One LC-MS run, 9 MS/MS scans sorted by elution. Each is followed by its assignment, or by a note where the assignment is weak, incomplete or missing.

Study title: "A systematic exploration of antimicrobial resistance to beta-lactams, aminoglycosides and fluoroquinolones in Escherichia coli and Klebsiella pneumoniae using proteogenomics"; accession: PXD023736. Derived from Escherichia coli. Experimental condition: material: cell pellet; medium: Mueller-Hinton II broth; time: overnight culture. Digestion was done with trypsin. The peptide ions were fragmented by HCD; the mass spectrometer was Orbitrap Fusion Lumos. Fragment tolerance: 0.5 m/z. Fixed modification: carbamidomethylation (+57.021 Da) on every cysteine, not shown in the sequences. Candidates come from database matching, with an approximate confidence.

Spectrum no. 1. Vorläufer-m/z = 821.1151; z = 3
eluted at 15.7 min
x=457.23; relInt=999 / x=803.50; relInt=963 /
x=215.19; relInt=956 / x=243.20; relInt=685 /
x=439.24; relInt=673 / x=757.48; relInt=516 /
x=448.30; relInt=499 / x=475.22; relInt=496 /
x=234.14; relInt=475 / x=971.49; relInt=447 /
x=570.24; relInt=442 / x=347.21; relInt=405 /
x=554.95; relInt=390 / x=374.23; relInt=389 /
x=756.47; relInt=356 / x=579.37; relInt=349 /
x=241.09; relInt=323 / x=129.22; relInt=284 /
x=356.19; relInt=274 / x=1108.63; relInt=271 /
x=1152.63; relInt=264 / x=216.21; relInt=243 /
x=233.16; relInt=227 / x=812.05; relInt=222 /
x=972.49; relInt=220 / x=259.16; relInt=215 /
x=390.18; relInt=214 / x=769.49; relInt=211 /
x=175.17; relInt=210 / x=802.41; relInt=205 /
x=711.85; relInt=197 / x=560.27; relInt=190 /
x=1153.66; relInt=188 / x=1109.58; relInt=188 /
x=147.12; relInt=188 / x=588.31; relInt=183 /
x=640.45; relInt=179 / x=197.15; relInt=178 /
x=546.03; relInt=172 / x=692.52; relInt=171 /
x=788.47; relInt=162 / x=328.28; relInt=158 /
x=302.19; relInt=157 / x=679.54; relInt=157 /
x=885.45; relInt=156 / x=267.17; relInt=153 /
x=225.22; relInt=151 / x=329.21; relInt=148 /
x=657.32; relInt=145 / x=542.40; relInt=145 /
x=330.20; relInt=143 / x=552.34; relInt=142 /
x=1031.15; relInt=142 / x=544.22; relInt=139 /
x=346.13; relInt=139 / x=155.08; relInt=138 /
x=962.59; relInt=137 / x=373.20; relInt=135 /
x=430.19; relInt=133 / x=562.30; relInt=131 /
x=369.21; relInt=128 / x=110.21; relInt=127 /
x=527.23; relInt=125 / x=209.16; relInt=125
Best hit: EKDGNITVDFDDVVIRGVTVIR at M+1
Probability correct: 55%
Annotation: 457.23 is y8^2; 448.30 is y12^3; 241.09 is b2-NH3; 356.19 is b3-NH3; 175.17 is y1; 802.41 is y14^2; 560.27 is b10^2; 657.32 is b6; 544.22 is b5; 373.20 is b3; 430.19 is b4; 369.21 is y3-H2O; 527.23 is b5-NH3

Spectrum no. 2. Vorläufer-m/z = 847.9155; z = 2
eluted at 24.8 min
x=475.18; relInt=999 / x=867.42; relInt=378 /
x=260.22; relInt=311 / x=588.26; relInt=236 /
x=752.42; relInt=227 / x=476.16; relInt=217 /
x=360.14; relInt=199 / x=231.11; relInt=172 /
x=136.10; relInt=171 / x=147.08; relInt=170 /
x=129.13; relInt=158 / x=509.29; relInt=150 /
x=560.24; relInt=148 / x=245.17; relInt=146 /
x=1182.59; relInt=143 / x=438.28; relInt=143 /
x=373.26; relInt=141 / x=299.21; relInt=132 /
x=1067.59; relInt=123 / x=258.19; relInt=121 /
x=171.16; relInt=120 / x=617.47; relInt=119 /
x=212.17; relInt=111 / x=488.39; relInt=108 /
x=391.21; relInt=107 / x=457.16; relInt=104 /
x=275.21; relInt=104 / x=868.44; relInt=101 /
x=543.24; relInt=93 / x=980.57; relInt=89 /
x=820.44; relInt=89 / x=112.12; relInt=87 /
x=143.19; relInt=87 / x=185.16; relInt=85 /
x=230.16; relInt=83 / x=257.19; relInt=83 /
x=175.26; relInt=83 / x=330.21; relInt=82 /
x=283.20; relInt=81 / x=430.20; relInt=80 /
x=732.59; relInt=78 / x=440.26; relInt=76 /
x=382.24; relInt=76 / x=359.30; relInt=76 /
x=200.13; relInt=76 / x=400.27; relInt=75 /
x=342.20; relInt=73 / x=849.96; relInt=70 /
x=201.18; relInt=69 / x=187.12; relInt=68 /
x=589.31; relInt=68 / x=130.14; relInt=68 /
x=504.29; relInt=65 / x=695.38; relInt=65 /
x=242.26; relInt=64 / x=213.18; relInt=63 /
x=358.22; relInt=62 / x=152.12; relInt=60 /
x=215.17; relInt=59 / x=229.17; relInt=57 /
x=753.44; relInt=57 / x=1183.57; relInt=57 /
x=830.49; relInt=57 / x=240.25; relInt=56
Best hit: VAQTLDSIN[Deamidated]GGEAYQK
Probability correct: 98%
Annotation: 867.42 is y8; 752.42 is y7; 136.10 is imm Y; 147.08 is y1; 129.13 is y1-H2O; 509.29 is y4; 1182.59 is y11; 438.28 is y3; 299.21 is b3; 1067.59 is y10; 258.19 is y2-NH3; 171.16 is b2; 275.21 is y2; 868.44 is y8 iso1; 980.57 is y9; 143.19 is a2; 257.19 is y2-H2O; 382.24 is b4-H2O; 400.27 is b4; 695.38 is y6; 753.44 is y7 iso1; 1183.57 is y11 iso1

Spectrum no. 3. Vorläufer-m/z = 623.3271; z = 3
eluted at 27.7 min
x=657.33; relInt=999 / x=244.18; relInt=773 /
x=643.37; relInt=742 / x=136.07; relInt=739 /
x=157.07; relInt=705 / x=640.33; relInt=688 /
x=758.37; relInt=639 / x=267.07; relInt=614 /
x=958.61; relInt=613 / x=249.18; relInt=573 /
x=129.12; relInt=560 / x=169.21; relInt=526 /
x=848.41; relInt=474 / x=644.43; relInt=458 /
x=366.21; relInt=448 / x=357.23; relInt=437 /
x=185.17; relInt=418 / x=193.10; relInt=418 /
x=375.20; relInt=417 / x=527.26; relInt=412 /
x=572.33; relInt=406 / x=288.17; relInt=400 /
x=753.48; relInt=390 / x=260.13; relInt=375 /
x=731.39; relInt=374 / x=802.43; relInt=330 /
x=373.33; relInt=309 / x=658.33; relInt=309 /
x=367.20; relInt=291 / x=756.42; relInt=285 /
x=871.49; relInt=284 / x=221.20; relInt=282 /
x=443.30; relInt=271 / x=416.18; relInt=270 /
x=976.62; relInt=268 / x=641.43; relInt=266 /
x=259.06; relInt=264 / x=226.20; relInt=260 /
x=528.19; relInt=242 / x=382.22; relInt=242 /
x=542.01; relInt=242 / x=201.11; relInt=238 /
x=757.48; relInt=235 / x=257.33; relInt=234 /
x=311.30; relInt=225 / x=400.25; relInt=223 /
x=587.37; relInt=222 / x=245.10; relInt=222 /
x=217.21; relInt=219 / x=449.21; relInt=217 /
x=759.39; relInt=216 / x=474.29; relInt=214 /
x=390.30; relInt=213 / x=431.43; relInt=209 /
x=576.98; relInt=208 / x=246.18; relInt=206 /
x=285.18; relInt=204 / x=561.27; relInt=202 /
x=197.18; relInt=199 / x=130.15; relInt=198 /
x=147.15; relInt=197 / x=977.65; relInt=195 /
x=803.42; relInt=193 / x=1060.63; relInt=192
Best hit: LMDKVEN[Deamidated]GNIILHTNR
Probability correct: 95%
Annotation: 157.07 is y1-H2O; 640.33 is y5; 527.26 is y4; 753.48 is y6; 416.18 is b7^2; 542.01 is y14^3; 587.37 is b5; 217.21 is a2; 390.30 is y3; 576.98 is y10^2

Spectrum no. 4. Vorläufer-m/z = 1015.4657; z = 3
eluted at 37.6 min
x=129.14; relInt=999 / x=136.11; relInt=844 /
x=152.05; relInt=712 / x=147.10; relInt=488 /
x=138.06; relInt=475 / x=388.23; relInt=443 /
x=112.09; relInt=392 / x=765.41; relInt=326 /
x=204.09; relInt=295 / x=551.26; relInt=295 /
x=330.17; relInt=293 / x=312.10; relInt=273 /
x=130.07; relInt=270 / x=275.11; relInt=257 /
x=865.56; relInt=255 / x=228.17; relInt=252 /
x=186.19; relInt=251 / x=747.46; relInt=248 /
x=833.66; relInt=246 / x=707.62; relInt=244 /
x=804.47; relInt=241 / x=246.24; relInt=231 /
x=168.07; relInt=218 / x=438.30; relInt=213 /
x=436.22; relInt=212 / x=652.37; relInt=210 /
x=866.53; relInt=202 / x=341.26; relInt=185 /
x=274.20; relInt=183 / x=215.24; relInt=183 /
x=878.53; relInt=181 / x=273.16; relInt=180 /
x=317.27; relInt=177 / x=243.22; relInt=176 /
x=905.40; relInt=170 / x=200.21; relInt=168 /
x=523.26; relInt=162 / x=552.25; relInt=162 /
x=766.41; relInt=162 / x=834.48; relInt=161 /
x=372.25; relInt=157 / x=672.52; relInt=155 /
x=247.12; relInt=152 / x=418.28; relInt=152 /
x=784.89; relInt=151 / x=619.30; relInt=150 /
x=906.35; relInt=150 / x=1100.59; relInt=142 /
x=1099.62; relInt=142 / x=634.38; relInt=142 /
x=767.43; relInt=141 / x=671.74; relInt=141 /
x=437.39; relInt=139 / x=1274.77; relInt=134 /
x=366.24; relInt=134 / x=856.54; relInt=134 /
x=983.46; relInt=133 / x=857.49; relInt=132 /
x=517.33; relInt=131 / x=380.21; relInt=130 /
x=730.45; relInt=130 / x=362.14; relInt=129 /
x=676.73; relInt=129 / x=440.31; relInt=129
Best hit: SGKYDTIICNYPN[Deamidated]GDM[Oxidation]VGHTGVMEAAVK
Probability correct: 80%
Annotation: 129.14 is y1-H2O; 136.11 is imm Y; 147.10 is y1; 388.23 is y4; 765.41 is b7; 551.26 is b5; 865.56 is y17^2; 228.17 is y2-H2O; 747.46 is y7; 804.47 is y8; 246.24 is y2; 436.22 is b4; 652.37 is b6; 878.53 is b8; 273.16 is b3; 317.27 is y3; 905.40 is y9; 523.26 is a5; 766.41 is b7 iso1; 418.28 is b4-H2O; 1099.62 is y11; 634.38 is b6-H2O; 856.54 is y17-H2O^2; 517.33 is y5; 730.45 is y7-NH3

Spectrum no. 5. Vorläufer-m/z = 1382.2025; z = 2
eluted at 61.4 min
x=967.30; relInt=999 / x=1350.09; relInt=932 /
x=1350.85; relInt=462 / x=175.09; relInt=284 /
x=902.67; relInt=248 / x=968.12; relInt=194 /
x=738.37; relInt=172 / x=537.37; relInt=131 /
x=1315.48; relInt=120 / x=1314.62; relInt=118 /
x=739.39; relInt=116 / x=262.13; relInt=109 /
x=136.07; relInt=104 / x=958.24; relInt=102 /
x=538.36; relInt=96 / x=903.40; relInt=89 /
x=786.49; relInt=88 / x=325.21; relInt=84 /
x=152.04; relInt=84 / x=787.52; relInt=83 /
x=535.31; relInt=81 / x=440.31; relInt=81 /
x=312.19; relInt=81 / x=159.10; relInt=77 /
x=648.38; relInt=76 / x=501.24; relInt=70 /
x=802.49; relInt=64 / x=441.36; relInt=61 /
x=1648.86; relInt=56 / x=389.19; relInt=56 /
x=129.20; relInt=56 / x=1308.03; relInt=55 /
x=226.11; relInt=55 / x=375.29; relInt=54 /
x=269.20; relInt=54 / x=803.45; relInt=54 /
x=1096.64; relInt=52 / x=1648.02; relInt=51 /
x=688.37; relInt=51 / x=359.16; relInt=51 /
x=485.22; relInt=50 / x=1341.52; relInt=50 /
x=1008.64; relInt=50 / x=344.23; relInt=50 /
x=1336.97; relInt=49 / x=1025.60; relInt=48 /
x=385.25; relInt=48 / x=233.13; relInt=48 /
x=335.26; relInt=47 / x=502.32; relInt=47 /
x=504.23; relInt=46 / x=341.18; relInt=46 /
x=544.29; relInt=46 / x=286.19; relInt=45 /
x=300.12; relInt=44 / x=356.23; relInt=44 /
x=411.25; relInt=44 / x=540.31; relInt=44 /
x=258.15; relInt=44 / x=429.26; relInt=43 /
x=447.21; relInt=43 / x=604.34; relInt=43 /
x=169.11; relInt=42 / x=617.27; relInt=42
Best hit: M[Oxidation]LQLNVDERPLICGVGLGGYWAER at M+1
Probability correct: 80%
Other possibilities: M[Oxidation]LQLN[Deamidated]VDERPLICGVGLGGYWAER (5%)
The extra dalton could be deamidation or an isotope peak.
Annotation under the best match: 967.30 is y17^2; 175.09 is y1; 902.67 is y16^2; 136.07 is imm Y; 958.24 is y17-H2O^2; 159.10 is imm W; 802.49 is a7; 1648.86 is y15 iso1; 389.19 is b3; 375.29 is y3; 1648.02 is y15; 485.22 is b4-NH3; 1008.64 is y9; 233.13 is a2; 544.29 is y4-NH3; 286.19 is y2-H2O

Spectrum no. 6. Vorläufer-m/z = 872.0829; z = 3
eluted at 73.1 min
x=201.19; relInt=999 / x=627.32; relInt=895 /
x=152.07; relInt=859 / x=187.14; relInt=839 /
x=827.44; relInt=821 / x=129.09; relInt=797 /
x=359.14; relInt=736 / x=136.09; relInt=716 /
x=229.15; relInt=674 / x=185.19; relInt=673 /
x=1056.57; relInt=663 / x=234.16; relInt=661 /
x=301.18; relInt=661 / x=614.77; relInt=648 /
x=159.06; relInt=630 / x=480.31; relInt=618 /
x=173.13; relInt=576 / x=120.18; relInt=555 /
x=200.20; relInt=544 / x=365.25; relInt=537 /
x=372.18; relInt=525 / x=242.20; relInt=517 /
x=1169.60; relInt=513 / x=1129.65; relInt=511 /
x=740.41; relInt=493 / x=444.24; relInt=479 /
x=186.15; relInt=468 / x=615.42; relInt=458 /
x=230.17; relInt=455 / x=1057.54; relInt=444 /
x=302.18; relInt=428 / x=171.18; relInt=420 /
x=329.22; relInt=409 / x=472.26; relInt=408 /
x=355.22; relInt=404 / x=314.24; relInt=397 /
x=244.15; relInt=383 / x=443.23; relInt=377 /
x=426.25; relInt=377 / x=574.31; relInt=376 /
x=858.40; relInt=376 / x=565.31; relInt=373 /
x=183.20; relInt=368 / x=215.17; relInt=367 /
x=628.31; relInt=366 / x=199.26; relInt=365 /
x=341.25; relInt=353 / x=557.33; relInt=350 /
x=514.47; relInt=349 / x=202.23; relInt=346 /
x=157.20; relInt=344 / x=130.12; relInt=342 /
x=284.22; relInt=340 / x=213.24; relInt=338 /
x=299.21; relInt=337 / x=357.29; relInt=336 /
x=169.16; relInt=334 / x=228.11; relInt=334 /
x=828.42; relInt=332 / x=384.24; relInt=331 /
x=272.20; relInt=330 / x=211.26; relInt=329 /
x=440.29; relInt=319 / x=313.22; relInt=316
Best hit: DAN[Deamidated]GINSNATSASLQLTQSIFDMSK
Probability correct: 98%
Annotation: 627.32 is y5; 187.14 is b2; 827.44 is y7; 359.14 is b4; 1056.57 is y9; 234.16 is y2; 159.06 is a2; 480.31 is y4; 120.18 is imm F; 365.25 is y3; 1169.60 is y10; 740.41 is y6; 1057.54 is y9 iso1; 472.26 is b5; 858.40 is b9; 628.31 is y5 iso1

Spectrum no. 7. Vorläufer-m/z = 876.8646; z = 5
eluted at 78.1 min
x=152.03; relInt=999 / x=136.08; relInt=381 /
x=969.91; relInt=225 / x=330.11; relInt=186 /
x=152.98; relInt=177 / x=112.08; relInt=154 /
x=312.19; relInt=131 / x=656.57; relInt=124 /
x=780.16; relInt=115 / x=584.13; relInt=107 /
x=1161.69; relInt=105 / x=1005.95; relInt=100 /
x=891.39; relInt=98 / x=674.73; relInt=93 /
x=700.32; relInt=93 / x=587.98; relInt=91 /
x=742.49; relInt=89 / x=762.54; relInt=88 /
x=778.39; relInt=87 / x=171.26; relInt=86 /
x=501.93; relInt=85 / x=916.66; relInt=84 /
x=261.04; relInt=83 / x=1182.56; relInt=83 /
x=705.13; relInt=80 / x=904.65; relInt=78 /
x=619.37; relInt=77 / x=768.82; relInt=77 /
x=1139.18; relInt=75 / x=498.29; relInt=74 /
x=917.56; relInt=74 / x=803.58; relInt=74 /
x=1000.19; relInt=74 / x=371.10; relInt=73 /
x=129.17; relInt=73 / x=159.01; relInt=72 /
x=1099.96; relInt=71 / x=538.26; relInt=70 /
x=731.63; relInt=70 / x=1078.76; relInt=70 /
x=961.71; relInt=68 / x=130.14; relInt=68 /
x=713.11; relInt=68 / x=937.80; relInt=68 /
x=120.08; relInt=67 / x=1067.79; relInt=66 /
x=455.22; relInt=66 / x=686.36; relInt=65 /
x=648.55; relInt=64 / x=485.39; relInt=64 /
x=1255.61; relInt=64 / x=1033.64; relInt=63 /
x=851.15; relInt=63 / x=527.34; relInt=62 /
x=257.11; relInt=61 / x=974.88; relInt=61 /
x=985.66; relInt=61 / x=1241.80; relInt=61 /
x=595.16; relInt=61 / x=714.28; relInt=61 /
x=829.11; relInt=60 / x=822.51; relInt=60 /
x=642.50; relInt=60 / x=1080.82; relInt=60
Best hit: no confident match

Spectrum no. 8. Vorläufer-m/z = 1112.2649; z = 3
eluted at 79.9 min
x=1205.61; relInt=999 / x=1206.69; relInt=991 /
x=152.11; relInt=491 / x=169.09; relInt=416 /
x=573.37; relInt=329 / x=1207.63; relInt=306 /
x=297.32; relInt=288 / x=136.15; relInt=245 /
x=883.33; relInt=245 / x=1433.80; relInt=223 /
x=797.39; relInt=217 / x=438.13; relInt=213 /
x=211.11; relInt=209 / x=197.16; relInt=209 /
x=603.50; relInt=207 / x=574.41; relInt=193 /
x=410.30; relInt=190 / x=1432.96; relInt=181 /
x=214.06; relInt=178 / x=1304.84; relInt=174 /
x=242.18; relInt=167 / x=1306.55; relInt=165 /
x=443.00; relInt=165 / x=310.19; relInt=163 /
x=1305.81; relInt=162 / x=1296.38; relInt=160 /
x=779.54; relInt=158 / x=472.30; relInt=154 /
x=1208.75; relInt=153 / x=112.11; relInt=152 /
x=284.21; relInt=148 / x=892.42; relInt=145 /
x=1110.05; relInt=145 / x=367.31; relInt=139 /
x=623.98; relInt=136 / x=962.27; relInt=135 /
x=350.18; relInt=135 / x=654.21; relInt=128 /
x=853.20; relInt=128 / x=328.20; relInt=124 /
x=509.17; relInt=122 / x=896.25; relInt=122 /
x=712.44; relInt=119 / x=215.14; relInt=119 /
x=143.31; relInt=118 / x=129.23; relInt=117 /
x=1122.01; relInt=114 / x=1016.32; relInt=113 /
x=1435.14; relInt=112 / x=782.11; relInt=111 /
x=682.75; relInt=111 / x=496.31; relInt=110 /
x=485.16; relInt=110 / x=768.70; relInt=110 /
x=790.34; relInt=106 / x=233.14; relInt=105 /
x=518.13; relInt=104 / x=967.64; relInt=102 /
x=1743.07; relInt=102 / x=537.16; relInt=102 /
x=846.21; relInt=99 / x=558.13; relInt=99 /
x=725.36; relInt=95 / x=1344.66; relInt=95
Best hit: VNNVDPAKLQ[Deamidated]ESSPLPVLGAVPWSFDLIATR
Probability correct: 30%
Annotation: 1205.61 is y10; 573.37 is y5; 797.39 is b15^2; 197.16 is b2-NH3; 603.50 is y10^2; 410.30 is b4-NH3; 1432.96 is y13; 214.06 is b2; 1304.84 is y11; 310.19 is b3-H2O; 1305.81 is y11 iso1; 328.20 is b3; 1016.32 is b20^2; 967.64 is y18-H2O^2; 846.21 is b16^2

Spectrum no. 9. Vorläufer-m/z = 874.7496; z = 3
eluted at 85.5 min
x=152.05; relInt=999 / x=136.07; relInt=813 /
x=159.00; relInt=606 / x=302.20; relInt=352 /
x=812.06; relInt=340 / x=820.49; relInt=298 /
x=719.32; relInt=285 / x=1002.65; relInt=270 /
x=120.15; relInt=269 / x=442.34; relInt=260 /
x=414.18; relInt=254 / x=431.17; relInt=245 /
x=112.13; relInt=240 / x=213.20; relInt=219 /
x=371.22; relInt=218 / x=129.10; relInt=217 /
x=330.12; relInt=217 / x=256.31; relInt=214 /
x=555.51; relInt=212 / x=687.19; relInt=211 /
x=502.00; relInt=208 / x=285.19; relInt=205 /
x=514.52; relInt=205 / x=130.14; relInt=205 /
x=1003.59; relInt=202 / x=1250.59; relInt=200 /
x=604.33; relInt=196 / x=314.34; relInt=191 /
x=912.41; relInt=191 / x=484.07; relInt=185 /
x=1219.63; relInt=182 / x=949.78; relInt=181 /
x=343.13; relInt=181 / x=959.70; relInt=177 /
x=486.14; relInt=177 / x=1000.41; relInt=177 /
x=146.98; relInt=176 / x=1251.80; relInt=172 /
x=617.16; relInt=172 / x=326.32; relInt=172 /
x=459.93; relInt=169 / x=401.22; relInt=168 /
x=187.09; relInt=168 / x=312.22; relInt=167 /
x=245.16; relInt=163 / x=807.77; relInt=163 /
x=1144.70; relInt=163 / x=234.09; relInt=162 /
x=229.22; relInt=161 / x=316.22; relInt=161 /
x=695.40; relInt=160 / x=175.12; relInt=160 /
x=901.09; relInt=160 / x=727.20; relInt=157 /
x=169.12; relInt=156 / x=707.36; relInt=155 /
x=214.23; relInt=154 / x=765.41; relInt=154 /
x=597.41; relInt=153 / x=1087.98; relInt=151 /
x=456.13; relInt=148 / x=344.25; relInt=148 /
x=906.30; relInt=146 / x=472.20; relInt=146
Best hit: unknown